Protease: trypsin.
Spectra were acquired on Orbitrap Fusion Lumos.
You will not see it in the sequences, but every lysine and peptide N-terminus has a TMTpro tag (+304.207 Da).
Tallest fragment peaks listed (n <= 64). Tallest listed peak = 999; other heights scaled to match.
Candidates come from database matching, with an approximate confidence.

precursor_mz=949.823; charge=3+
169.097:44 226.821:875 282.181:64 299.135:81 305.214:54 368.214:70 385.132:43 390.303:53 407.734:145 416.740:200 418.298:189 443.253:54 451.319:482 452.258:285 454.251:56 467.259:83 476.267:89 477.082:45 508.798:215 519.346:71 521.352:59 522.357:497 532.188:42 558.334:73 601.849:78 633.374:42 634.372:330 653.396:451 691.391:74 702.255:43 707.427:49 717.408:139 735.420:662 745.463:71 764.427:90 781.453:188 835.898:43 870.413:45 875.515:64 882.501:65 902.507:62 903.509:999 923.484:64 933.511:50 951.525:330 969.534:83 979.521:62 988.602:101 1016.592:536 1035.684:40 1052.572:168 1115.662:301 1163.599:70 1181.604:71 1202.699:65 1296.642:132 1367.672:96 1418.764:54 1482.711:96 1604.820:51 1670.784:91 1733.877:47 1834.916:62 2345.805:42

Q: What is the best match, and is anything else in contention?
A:
1. LTDTPAIVTTDADEMSTQMAK [firm, 99%]

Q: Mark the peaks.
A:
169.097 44 internal PA
226.821 875 unassigned
282.181 64 internal PAI
299.135 81 unassigned
305.214 54 whole tag
368.214 70 unassigned
385.132 43 unassigned
390.303 53 a1
407.734 145 unassigned
416.740 200 unassigned
418.298 189 b1
443.253 54 unassigned
451.319 482 y1
452.258 285 unassigned
454.251 56 unassigned
467.259 83 unassigned
476.267 89 y6-H2O++
477.082 45 unassigned
508.798 215 unassigned
519.346 71 b2
521.352 59 unassigned
522.357 497 y2
532.188 42 unassigned
558.334 73 unassigned
601.849 78 unassigned
633.374 42 unassigned
634.372 330 b3
653.396 451 y3
691.391 74 unassigned
702.255 43 unassigned
707.427 49 a4
717.408 139 b4-H2O
735.420 662 b4
745.463 71 unassigned
764.427 90 y4-NH3
781.453 188 y4
835.898 43 unassigned
870.413 45 unassigned
875.515 64 a6
882.501 65 y5
902.507 62 unassigned
903.509 999 b6
923.484 64 unassigned
933.511 50 unassigned
951.525 330 y6-H2O
969.534 83 y6
979.521 62 unassigned
988.602 101 a7
1016.592 536 b7
1035.684 40 unassigned
1052.572 168 unassigned
1115.662 301 b8
1163.599 70 unassigned
1181.604 71 unassigned
1202.699 65 unassigned
1296.642 132 unassigned
1367.672 96 unassigned
1418.764 54 unassigned
1482.711 96 unassigned
1604.820 51 unassigned
1670.784 91 unassigned
1733.877 47 unassigned
1834.916 62 unassigned
2345.805 42 unassigned